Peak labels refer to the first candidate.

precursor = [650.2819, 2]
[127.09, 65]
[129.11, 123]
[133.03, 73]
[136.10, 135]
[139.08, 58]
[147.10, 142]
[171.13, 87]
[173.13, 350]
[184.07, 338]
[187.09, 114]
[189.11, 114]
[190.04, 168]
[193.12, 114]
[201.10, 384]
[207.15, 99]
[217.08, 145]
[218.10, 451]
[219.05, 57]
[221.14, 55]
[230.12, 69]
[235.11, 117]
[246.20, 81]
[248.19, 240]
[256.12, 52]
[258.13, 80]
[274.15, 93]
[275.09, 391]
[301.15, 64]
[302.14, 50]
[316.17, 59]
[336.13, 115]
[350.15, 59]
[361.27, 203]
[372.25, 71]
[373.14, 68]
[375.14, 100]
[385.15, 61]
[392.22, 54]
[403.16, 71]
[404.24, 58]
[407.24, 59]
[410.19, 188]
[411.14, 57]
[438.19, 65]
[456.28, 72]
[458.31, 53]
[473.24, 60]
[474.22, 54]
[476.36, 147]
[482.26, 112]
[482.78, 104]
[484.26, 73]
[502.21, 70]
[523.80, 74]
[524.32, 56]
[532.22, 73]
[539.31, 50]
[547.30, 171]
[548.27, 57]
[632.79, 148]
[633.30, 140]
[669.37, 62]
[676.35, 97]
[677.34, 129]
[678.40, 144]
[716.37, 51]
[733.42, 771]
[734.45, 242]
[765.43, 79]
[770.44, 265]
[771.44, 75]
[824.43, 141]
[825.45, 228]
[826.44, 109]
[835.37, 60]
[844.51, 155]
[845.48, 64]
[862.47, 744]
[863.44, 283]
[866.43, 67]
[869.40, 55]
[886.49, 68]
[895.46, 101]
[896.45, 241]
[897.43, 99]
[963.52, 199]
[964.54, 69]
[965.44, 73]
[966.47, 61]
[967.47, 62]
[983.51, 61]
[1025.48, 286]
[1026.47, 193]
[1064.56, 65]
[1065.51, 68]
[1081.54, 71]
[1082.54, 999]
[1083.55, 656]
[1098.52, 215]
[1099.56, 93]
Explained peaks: {"y(1) +K": 147.10, "y(2) +T": 248.19, "y(3) +I": 361.27, "y(4) +D": 476.36, "y(5) +A": 547.30, "y(6) +E": 676.35, "y(7) +G": 733.42, "y(8) +E": 862.47, "y(9) +Y": 1025.48, "y(10) +G": 1082.54, "b(2) +GC[Carbamidomethyl]": 218.10, "b(3) +G": 275.09, "b(4) +Y": 438.19, "b(8)": 824.43, "y(1)-H2O": 129.11, "y(2)-H2O": 230.12, "y(4)-H2O": 458.31, "y(7)-NH3": 716.37, "y(10)-H2O": 1064.56, "y(10)-NH3": 1065.51, "a(2)": 190.04, "a(4)": 410.19, "a(5)": 539.31, "Y immonium": 136.10, "y(5) M+1": 548.27, "y(7) M+1": 734.45, "y(8) M+1": 863.44, "y(9) M+1": 1026.47, "y(10) M+1": 1083.55}
Sequences that fit:
1) GC[Carbamidomethyl]GYEGEADITK	99%
Modifications: carbamidomethylation on C2
Calculated mass: 1298.5449 Da
Error: +3.4 ppm
From protein: Lysine--tRNA ligase (lysS, A9A261)
Residues: 223-234
Organism: Nitrosopumilus maritimus
Order not shown by the fragments: G1-C2

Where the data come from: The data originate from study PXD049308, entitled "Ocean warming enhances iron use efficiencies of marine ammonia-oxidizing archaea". The material is from Nitrosopumilus maritimus SCM1. The study asks how growth temperature and iron availability interact to shape iron requirements and iron use efficiency in the marine ammonia-oxidizing archaeon Nitrosopumilus maritimus SCM1. Cultures were grown at 23, 27 and 32 °C under low-iron (250 nM) and high-iron (1.25 µM) conditions, and whole-cell proteomes were compared. Experimental condition: strain: SCM1; material: whole cells; medium: trace metal clean medium with 1 mM ammonia. Proteins were digested with trypsin. Data acquired on Orbitrap Fusion. MS2 resolution: low (0.5 m/z tolerance).